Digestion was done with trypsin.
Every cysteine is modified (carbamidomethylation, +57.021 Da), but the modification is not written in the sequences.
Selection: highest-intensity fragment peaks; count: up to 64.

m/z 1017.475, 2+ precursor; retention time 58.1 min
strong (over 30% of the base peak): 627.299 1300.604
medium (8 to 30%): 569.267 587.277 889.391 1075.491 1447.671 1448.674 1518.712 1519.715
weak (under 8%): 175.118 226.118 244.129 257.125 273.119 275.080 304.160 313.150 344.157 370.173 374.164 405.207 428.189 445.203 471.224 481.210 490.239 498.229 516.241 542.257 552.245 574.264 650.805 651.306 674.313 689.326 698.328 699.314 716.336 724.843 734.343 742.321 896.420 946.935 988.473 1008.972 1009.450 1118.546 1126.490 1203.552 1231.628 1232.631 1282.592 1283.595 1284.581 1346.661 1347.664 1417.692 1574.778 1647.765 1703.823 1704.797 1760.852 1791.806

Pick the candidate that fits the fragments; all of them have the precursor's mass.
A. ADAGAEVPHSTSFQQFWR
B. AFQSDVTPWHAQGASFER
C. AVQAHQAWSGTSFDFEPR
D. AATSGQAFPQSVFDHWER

Option D.

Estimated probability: 0.99
Annotation:
  175.118 y1+
  304.160 y2+
  490.239 y3+
  627.299 y4+
  742.321 y5+
  889.391 y6+
  988.473 y7+
  1075.491 y8+
  1203.552 y9+
  1300.604 y10+
  650.805 y10++
  1447.671 y11+
  1518.712 y12+
  244.129 b3+
  516.241 b6+
  587.277 b7+
  734.343 b8+
  1282.592 y10-H2O+
  226.118 b3-H2O+
  313.150 b4-H2O+
  370.173 b5-H2O+
  498.229 b6-H2O+
  569.267 b7-H2O+
  716.336 b8-H2O+
  1008.972 parent-NH3++
  257.125 GQA internal
  273.119 SGQ internal
  344.157 SGQA internal
  374.164 TSGQ internal
  674.313 PQSVFD internal
  1283.595 y10-H2O+ isotope
  1448.674 y11+ isotope
  1519.715 y12+ isotope
Probable second peptide in the scan: NCGEGVADIFMRPYNYK (2+), giving b2+ 275.080, y8+ 1118.546, y9+ 1231.628, y10+ 1346.661, y11+ 1417.692